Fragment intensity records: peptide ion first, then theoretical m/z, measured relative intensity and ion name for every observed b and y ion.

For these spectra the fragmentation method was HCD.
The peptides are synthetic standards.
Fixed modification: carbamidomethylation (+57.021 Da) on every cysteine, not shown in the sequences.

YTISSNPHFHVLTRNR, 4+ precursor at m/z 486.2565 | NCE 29
175.119=6 y1
265.118=19 b2
393.888=3 y9+++
426.239=22 y10+++
448.265=3 y7++
464.253=7 y11+++
493.264=15 y12+++
521.799=12 y8++
522.275=51 y13+++
559.969=37 y14+++
590.328=11 y9++
593.652=4 y15+++
638.855=65 y10++
695.876=13 y11++
739.392=37 y12++
782.908=100 y13++

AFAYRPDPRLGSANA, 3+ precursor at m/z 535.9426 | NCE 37
204.098=6 y2
219.113=19 b2
275.135=5 y3
290.150=6 b3
609.314=4 b5
658.839=7 y12++
666.346=9 b12++
688.374=11 y7
694.357=22 y13++
701.865=7 b13++
758.886=6 b14++
767.892=2 y14++
785.426=50 y8
821.394=100 b7
997.506=2 y10

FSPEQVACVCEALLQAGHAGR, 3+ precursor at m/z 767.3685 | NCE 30
175.119=5 y1
220.622=1 y4++
232.140=15 y2
235.108=22 b2
249.133=2 y5++
284.651=8 y6++
303.178=15 y3
348.680=6 y7++
405.222=13 y8++
440.236=13 y4
461.203=5 b4
461.764=7 y9++
497.258=53 y5
561.804=4 y11++
568.295=68 y6
589.262=5 b5
641.820=23 y12++
688.330=13 b6
691.354=18 y13++
696.354=92 y7
759.367=5 b7
771.369=41 y14++
806.888=100 y15++
809.438=69 y8
856.422=50 y16++
919.398=2 b8
920.451=40 y17++
922.522=35 y9
984.973=20 y18++
993.559=28 y10
1018.466=2 b9
1033.499=43 y19++
1122.601=13 y11
1282.632=23 y12
1381.700=6 y13
1541.731=2 y14
1612.768=2 y15

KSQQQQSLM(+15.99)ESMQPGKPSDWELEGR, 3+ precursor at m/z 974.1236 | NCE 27
232.140=14 y2
602.785=8 b10++
646.301=11 b11++
685.839=73 y12++
728.369=16 b6
789.389=28 y6
815.388=8 y14++
815.401=8 b7
858.904=11 y15++
923.425=10 y16++
928.485=17 b8
965.461=17 b17++
996.943=11 y17++
1066.491=15 b19++
1088.501=100 y9
1097.001=15 y19++
1161.031=11 y20++
1289.089=12 y22++
1370.670=73 y12
1396.634=10 y24++
1422.635=8 b12
1550.694=28 b13

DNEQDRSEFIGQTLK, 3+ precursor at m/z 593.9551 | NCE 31
147.113=12 y1
230.077=28 b2
260.197=9 y2
330.208=7 y6++
359.120=9 b3
361.245=12 y3
403.742=3 y7++
423.173=1 b7++
487.694=1 b8++
489.303=4 y4
546.325=100 y5
561.228=1 b9++
589.830=15 y10++
617.770=1 b10++
647.344=38 y11++
659.409=44 y6
711.373=61 y12++
775.894=73 y13++
806.477=31 y7
832.916=2 y14++
845.338=3 b7
935.520=5 y8
974.381=23 b8
1022.552=4 y9
1121.449=15 b9
1291.555=1 b11

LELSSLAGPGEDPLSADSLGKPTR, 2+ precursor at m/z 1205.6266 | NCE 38
175.119=11 y1
243.134=45 b2
356.218=12 b3
373.219=31 y3
443.250=3 b4
501.314=9 y4
530.282=4 b5
558.336=13 y5
621.346=4 y12++
671.420=6 y6
714.403=2 b7
758.452=63 y7
820.418=3 y16++
848.929=3 y17++
873.479=11 y8
944.516=9 y9
1031.548=15 y10
1144.632=4 y11
1241.685=100 y12
1356.712=10 y13
1485.754=3 y14
1542.776=6 y15
1639.829=12 y16
1696.850=13 y17
1767.887=9 y18

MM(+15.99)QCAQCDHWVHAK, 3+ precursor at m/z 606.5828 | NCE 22
147.113=3 y1
218.150=3 y2
279.083=28 b2
389.211=7 y6++
407.142=7 b3
526.740=2 y8++
567.172=2 b4
589.696=3 b9++
590.769=3 y9++
626.288=18 y10++
706.303=28 y11++
770.333=100 y12++
800.799=3 b12++
836.318=8 b13++
843.850=25 y13++